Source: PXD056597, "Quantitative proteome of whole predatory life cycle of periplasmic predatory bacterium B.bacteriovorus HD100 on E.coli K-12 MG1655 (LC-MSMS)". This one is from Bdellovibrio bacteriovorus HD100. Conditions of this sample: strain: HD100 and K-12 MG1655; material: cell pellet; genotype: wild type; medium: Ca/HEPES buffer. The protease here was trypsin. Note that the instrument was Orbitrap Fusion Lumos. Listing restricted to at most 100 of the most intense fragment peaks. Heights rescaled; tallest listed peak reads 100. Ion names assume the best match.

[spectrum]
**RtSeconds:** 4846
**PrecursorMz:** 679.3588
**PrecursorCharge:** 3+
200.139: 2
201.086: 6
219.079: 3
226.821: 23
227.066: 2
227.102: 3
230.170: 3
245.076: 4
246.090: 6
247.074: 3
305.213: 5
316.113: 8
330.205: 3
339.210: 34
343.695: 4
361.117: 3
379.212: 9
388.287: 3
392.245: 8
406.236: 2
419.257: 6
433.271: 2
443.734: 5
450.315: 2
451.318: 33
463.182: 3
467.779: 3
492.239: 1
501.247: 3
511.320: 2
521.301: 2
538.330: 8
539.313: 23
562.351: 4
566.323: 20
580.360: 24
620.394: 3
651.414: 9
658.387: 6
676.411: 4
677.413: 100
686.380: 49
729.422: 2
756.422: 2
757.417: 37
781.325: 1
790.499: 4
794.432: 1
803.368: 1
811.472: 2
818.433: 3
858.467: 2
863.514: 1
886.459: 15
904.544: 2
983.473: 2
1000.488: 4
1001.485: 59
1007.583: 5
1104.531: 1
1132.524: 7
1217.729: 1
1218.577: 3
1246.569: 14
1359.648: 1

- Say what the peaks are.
  201.086: int(AE), 219.079: int(DM-28), 227.066: int(ED-18), 227.102: int(PE), 245.076: int(ED), 246.090: int(MN), 247.074: int(DM), 305.213: intact tag, 316.113: int(AED), 330.205: y3-18(2+), 339.210: y3(2+), 361.117: int(DMN), 392.245: b1, 451.318: y1, 463.182: int(FAED), 511.320: a2, 521.301: b2-18, 539.313: b2, 562.351: y2-18, 580.360: y2, 658.387: a3, 677.413: y3, 686.380: b3, 729.422: a4, 757.417: b4, 790.499: y4, 858.467: a5, 886.459: b5, 904.544: y5, 983.473: b6-18, 1001.485: b6, 1104.531: a7, 1132.524: b7, 1218.577: a8, 1246.569: b8, 1359.648: b9

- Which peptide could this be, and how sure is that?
  [+304.2071]-SFFAEDMNLPEK[+304.2071]
Confidence: 99%

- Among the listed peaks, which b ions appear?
  b1, b2, b3, b4, b5, b6, b7, b8 and b9.

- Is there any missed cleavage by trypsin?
  There are none.

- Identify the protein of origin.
  Putative phosphoglycerol transferase (Bd1676, Q6MMF7), residues 331 to 342.